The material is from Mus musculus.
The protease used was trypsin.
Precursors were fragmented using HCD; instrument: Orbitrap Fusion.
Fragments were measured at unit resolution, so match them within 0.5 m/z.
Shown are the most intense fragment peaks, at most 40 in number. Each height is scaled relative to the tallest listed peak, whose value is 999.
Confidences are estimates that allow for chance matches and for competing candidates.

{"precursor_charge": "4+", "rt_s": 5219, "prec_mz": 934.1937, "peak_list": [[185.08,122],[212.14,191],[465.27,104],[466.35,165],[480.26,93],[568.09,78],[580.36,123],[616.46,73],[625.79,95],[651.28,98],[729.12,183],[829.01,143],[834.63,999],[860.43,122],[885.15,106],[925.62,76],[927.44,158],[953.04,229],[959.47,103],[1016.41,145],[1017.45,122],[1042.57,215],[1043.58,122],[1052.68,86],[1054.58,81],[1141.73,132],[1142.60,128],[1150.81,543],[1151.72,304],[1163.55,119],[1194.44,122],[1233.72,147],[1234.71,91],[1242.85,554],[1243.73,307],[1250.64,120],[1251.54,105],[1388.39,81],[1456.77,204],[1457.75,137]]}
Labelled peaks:
- y4, 465.27
- b8^2, 480.26
- b11^2, 625.79
- y6, 651.28
- y24^3, 829.01
- b7, 860.43
- y8, 927.44
- y18^2, 953.04
- b8, 959.47
- b9, 1016.41
- y9, 1042.57
- y9 iso1, 1043.58
- y20^2, 1052.68
- y10, 1141.73
- y22^2, 1150.81
- b10, 1163.55
- y23^2, 1194.44
- y24^2, 1242.85
- b11, 1250.64
- b11 iso1, 1251.54
- y27^2, 1388.39
Best candidate: TPTHEM[Oxidation]FVGFSPSPVAQPHSSAGLNVDFESVFGNK
Confidence: very likely
Modified residues: oxidation on M6
Monoisotopic mass: 3732.7519 Da
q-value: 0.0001
Stretches of unproven order: T1-F7, P14-V15, A16-Q17, P18-N25, F28-E29, S30-V31, F32-K35